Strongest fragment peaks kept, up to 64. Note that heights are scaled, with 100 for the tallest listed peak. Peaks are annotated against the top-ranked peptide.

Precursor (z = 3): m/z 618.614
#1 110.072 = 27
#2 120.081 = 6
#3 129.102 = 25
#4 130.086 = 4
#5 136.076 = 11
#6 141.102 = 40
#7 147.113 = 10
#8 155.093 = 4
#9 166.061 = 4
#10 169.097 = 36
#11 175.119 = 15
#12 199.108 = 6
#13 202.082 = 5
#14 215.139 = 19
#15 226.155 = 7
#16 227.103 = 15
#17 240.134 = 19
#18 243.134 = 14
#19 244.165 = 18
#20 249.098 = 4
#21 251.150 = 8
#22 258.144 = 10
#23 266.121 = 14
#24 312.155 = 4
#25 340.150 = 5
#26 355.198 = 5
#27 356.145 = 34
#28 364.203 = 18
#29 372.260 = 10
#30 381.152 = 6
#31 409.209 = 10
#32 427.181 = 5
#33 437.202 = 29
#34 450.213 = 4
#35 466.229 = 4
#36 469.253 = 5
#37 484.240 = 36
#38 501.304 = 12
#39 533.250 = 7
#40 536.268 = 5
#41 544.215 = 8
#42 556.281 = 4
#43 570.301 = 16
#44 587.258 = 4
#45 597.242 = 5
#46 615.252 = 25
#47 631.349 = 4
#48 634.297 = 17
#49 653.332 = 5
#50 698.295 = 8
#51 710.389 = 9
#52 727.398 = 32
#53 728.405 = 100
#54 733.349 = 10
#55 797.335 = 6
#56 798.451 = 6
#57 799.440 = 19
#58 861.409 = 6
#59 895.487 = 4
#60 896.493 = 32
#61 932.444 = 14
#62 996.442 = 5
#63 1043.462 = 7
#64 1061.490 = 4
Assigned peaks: 110.072 Imm-H, 615.252 b5+, 634.297 y5-CH4SO+, 175.119 y1+, 266.121 b2+, 136.076 Imm-Y, 544.215 b4+, 698.295 y5+, 533.250 y4-CH4SO+, 1043.462 b9+, 381.152 b3+, 597.242 y4+, 249.098 b2-NH3+, 450.213 y3+, 587.258 a5+
Assignment: HQDYAISNNLTM[+15.9949]QM[+15.9949]R, probability 0.99
PTMs: oxidation on M12 and oxidation on M14
Molecular formula: C75H120N24O27S2
Monoisotopic mass: 1852.8196 Da
Bond coverage: 9 of 14
Measured neutral mass: 1852.820 Da
Order taken from the database: H1-Q2, I6-N9, Q13-M14

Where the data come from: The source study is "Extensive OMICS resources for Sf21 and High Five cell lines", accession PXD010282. Organisms in this study: Spodoptera frugiperda and Trichoplusia ni. Proteogenomic resource study building genome assemblies and gene predictions for the insect cell lines Sf21 (Spodoptera frugiperda) and High Five (Trichoplusia ni). Deep proteomes of each cell line were acquired to validate predicted genes; there is no experimental treatment. Experimental condition: strain: Sf21; material: cells; extract: tryptic peptides, high pH reversed-phase prefractionated; method: MaxQuant Andromeda peak list, HCD FTMS. Proteolysis was carried out with trypsin. Note that fragments of known charge are reported as if singly charged.